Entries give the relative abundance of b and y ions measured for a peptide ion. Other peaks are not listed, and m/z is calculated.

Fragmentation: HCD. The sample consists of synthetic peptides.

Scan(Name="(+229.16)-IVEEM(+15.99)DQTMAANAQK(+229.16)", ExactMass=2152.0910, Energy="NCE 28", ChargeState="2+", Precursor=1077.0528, msms=[(343.2543, 86, "b1"), (376.2757, 100, "y1"), (442.3227, 71, "b2"), (504.3343, 43, "y2"), (571.3653, 71, "b3"), (575.3714, 57, "y3"), (689.4144, 57, "y4"), (700.4079, 57, "b4"), (760.4515, 57, "y5"), (831.4886, 57, "y6"), (1063.5768, 43, "y8"), (1090.5288, 14, "b7"), (1191.6354, 57, "y9")])

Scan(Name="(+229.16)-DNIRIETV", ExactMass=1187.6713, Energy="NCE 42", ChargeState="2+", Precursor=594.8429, msms=[(118.0863, 17, "y1"), (219.1339, 32, "y2"), (345.1971, 49, "b1"), (364.7163, 63, "b4^2"), (421.2583, 8, "b5^2"), (459.2401, 100, "b2"), (485.7796, 30, "b6^2"), (536.3034, 16, "b7^2"), (572.3242, 49, "b3"), (617.3617, 11, "y5"), (730.4457, 10, "y6"), (844.4887, 49, "y7")])

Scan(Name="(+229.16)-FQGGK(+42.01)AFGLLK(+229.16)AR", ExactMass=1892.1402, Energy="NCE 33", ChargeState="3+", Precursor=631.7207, msms=[(175.1190, 48, "y1"), (377.2386, 55, "b1"), (395.2265, 58, "b5^2"), (415.2947, 12, "y5^2"), (430.7450, 40, "b6^2"), (443.8054, 13, "y6^2"), (504.2792, 17, "b7^2"), (505.2972, 34, "b2"), (517.3396, 22, "y7^2"), (532.7900, 12, "b8^2"), (552.8582, 26, "y8^2"), (619.3401, 20, "b4"), (666.4217, 19, "y10^2"), (694.9324, 62, "y11^2"), (716.4980, 15, "y4"), (758.9617, 100, "y12^2"), (789.4457, 42, "b5"), (824.5030, 28, "b11^2"), (860.0215, 65, "b12^2"), (860.4828, 85, "b6"), (886.6036, 30, "y6"), (1033.6720, 18, "y7"), (1064.5726, 24, "b8")])

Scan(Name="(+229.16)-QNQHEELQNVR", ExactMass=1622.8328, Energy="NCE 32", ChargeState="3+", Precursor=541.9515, msms=[(175.1190, 17, "y1"), (358.2288, 9, "b1"), (369.1982, 65, "b4^2"), (388.2303, 13, "y3"), (433.7195, 78, "b5^2"), (472.2717, 22, "b2"), (498.2408, 65, "b6^2"), (512.7621, 30, "y8^2"), (516.2889, 30, "y4"), (554.7828, 17, "b7^2"), (600.3303, 100, "b3"), (618.8121, 13, "b8^2"), (629.3729, 48, "y5"), (675.8336, 13, "b9^2"), (725.3678, 4, "b10^2"), (737.3892, 13, "b4"), (758.4155, 87, "y6"), (887.4581, 96, "y7"), (1024.5171, 13, "y8")])

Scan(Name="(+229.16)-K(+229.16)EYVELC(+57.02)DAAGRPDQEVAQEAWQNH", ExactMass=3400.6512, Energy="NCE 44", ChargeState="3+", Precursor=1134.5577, msms=[(156.0768, 100, "y1"), (270.1197, 34, "y2"), (358.7390, 12, "b2^2"), (398.1783, 6, "y3"), (440.2707, 12, "b3^2"), (489.8049, 7, "b4^2"), (554.3262, 29, "b5^2"), (584.2576, 4, "y4"), (587.4281, 30, "b1"), (610.8682, 12, "b6^2"), (655.2947, 3, "y5"), (690.8835, 4, "b7^2"), (716.4707, 25, "b2"), (748.3970, 36, "b8^2"), (783.9155, 11, "b9^2"), (819.4341, 7, "b10^2"), (847.9448, 3, "b11^2"), (879.5340, 16, "b3"), (925.9954, 8, "b12^2"), (978.6024, 11, "b4"), (1032.0353, 26, "b14^2"), (1107.6450, 18, "b5"), (1160.5858, 9, "b16^2"), (1210.1200, 3, "b17^2"), (1220.7291, 7, "b6"), (1245.6385, 8, "b18^2"), (1309.6678, 4, "b19^2"), (1374.1892, 6, "b20^2"), (1495.7867, 11, "b8")])

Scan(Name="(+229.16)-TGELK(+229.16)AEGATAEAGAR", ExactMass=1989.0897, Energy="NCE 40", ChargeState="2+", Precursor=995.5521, msms=[(175.1190, 74, "y1"), (246.1561, 5, "y2"), (303.1775, 10, "y3"), (331.2179, 27, "b1"), (374.2146, 100, "y4"), (388.2393, 16, "b2"), (503.2572, 8, "y5"), (517.2819, 66, "b3"), (574.2944, 16, "y6"), (622.8661, 11, "b8^2"), (630.3660, 26, "b4"), (658.3847, 11, "b9^2"), (675.3420, 8, "y7"), (708.9086, 28, "b10^2"), (737.4148, 28, "y13^2"), (744.4271, 12, "b11^2"), (746.3792, 15, "y8"), (803.4006, 88, "y9"), (808.9484, 42, "b12^2"), (844.4670, 14, "b13^2"), (872.9777, 24, "b14^2"), (908.4963, 13, "b15^2"), (932.4432, 28, "y10"), (987.6239, 34, "b5"), (1003.4803, 51, "y11"), (1058.6610, 19, "b6"), (1187.7036, 17, "b7"), (1244.7251, 13, "b8"), (1315.7622, 13, "b9"), (1360.7382, 16, "y12"), (1473.8223, 12, "y13"), (1616.8895, 8, "b12"), (1659.8864, 15, "y15"), (1815.9852, 9, "b15")])

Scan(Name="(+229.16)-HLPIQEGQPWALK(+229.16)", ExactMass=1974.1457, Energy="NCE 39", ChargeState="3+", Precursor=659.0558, msms=[(240.6602, 6, "b2^2"), (289.1866, 19, "b3^2"), (345.7286, 7, "b4^2"), (367.2291, 69, "b1"), (376.2757, 47, "y1"), (409.7579, 9, "b5^2"), (422.2681, 2, "y5^2"), (474.2792, 4, "b6^2"), (480.3132, 100, "b2"), (489.3598, 43, "y2"), (502.7899, 2, "b7^2"), (560.3969, 61, "y3"), (577.3660, 8, "b3"), (690.4500, 27, "b4"), (746.4763, 22, "y4"), (818.5086, 8, "b5"), (843.5290, 30, "y5"), (947.5512, 3, "b6"), (1004.5726, 5, "b7"), (1132.6312, 4, "b8")])

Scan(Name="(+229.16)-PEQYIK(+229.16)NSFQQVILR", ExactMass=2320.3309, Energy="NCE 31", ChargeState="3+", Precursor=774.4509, msms=[(175.1190, 100, "y1"), (288.2030, 27, "y2"), (401.2871, 13, "y3"), (456.2656, 33, "b2"), (584.3242, 20, "b3"), (609.3683, 53, "b6^2"), (628.4141, 7, "y5"), (666.3898, 47, "b7^2"), (709.9058, 33, "b8^2"), (731.4406, 33, "y10^2"), (783.4401, 33, "b9^2"), (787.9826, 20, "y11^2"), (847.4693, 33, "b10^2"), (860.4716, 13, "b5"), (869.5143, 20, "y12^2"), (903.5411, 13, "y7"), (911.4986, 73, "b11^2"), (933.5436, 53, "y13^2"), (961.0328, 87, "b12^2"), (990.5731, 27, "y8"), (998.0649, 13, "y14^2"), (1017.5748, 73, "b13^2"), (1074.1169, 87, "b14^2"), (1104.6160, 20, "y9"), (1461.8739, 7, "y10")])

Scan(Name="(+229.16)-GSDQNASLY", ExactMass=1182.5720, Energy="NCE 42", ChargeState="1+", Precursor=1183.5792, msms=[(287.1917, 13, "b1"), (374.2237, 12, "b2"), (489.2506, 100, "b3"), (617.3092, 24, "b4"), (731.3522, 37, "b5"), (802.3893, 10, "b6"), (889.4213, 3, "b7")])

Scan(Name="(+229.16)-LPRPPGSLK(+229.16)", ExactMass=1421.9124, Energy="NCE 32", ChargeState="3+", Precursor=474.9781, msms=[(298.7077, 13, "b3^2"), (343.2543, 21, "b1"), (365.7367, 6, "y5^2"), (376.2757, 12, "y1"), (414.2631, 31, "y6^2"), (424.2712, 2, "b6^2"), (467.7872, 2, "b7^2"), (489.3598, 7, "y2"), (524.3292, 2, "b8^2"), (540.8400, 30, "y8^2"), (576.3918, 8, "y3"), (596.4081, 3, "b3"), (633.4133, 100, "y4"), (730.4661, 13, "y5"), (827.5188, 10, "y6")])

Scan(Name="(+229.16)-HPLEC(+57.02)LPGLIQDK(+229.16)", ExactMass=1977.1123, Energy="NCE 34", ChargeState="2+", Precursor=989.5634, msms=[(367.2291, 100, "b1"), (376.2757, 53, "y1"), (464.2819, 4, "b2"), (491.3027, 10, "y2"), (500.3055, 2, "y7^2"), (577.3660, 9, "b3"), (619.3613, 16, "y3"), (706.4086, 11, "b4"), (732.4453, 10, "y4"), (806.4525, 6, "y12^2"), (845.5294, 3, "y5"), (866.4392, 12, "b5"), (902.5508, 4, "y6"), (979.5233, 14, "b6"), (999.6036, 52, "y7"), (1112.6876, 5, "y8"), (1133.5975, 1, "b8"), (1246.6815, 3, "b9"), (1272.7184, 5, "y9"), (1359.7656, 1, "b10"), (1401.7609, 2, "y10"), (1602.8511, 2, "b12"), (1611.8977, 14, "y12")])

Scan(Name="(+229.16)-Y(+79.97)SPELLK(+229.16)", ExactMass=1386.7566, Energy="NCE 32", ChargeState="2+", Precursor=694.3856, msms=[(376.2757, 100, "y1"), (473.1999, 57, "b1"), (489.3598, 43, "y2"), (560.2319, 55, "b2"), (602.4438, 50, "y3"), (731.4865, 5, "y4"), (786.3273, 44, "b4"), (828.5392, 62, "y5"), (899.4113, 37, "b5"), (915.5712, 47, "y6"), (1012.4954, 41, "b6")])